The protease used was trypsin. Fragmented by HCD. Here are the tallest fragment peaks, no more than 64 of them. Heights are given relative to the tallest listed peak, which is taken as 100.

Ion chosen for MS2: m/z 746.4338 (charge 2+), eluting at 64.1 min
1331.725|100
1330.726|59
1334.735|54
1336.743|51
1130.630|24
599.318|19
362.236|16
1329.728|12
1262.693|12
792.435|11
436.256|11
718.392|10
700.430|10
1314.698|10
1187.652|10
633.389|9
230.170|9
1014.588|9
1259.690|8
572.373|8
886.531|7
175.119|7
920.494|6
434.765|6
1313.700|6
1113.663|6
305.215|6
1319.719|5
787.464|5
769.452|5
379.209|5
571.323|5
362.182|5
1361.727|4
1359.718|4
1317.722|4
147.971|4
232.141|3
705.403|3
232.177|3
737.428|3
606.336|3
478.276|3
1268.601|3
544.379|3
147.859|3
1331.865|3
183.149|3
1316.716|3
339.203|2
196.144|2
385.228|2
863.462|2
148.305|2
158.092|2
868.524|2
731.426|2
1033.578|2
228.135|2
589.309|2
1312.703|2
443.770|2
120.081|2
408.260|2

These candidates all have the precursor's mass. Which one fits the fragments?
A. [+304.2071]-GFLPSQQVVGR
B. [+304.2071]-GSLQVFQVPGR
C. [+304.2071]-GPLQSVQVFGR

Answer: C ([+304.2071]-GPLQSVQVFGR). Series b and y, matched ions: 4 for A, 4 for B and 17 for C.

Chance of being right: 0.99
Fragment matches: y1 at 175.119; y2 at 232.141; y3 at 379.209; y4 at 478.276; y5 at 606.336; y6 at 705.403; y7 at 792.435; y8 at 920.494; y9 at 1033.578; y10 at 1130.630; b1 at 362.236; b3 at 572.373; b4 at 700.430; b5 at 787.464; b6 at 886.531; b7 at 1014.588; b8 at 1113.663; y1-NH3 at 158.092; y3-NH3 at 362.182; y5-NH3 at 589.309; b5-H2O at 769.452; b6-H2O at 868.524; a3 at 544.379; precursor-H2O++ at 737.428; PLQ internal at 339.203; immonium F at 120.081; whole tag at 305.215